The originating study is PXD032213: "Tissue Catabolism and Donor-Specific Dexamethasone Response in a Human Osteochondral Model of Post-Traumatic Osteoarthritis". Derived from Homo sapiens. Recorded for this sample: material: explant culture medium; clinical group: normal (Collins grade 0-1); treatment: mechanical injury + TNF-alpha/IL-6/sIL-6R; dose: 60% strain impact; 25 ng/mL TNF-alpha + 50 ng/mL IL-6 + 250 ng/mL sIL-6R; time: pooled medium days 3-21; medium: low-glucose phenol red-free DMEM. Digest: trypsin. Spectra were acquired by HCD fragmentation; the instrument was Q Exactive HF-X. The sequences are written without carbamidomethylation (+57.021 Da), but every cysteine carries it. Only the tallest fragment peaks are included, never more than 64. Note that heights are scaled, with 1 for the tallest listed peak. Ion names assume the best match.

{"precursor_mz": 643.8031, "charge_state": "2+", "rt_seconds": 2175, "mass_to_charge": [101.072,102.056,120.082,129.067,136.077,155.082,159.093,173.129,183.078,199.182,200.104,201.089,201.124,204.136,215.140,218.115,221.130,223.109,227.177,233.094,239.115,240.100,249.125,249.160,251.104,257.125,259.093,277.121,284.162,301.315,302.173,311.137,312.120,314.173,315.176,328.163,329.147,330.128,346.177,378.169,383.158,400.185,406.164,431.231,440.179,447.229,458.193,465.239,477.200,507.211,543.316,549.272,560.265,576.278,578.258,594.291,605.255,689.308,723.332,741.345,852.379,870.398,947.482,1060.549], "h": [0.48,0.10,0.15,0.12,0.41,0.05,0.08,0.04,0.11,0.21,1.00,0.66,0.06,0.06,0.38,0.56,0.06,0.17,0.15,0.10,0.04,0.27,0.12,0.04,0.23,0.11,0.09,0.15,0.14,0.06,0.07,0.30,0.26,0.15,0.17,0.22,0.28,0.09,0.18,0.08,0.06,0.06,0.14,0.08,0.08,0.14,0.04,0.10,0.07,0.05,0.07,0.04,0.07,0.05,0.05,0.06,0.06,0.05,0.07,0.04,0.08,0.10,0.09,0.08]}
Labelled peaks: 101.07 Imm-Q | 102.06 Imm-E | 120.08 Imm-F | 136.08 Imm-Y | 200.10 y(2)-H2O | 201.09 y(2)-NH3 | 218.12 y(2) | 223.11 a(2) | 233.09 b(2)-H2O | 251.10 b(2) | 284.16 internal SLT-H2O | 302.17 internal SLT | 328.16 y(3)-H2O | 329.15 y(3)-NH3 | 346.18 y(3) | 378.17 internal TFE | 400.19 y(4)-NH3 | 406.16 internal FEE | 447.23 b(4)-H2O | 458.19 internal EEAQ | 465.24 b(4) | 477.20 internal FEEA | 507.21 internal TFEE | 594.29 b(5)-H2O | 723.33 b(6)-H2O | 741.35 b(6) | 852.38 b(7)-H2O | 870.40 b(7)
Peptide: YSLTFEEAQQA
Estimated probability: 99%
Mods: none; Precursor error: +7.0 ppm; Explained intensity: 59%; Bonds covered: 6 of 10; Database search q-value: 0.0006; Protein match: Aggrecan core protein (ACAN, P16112); Location: 489-499; Taxon: Homo sapiens; Observed mass: 1285.592 Da; Peptide ends: one end was not made by the enzyme; Order not shown by the fragments: Y1-S2, L3-T4, F5-E6, Q10-A11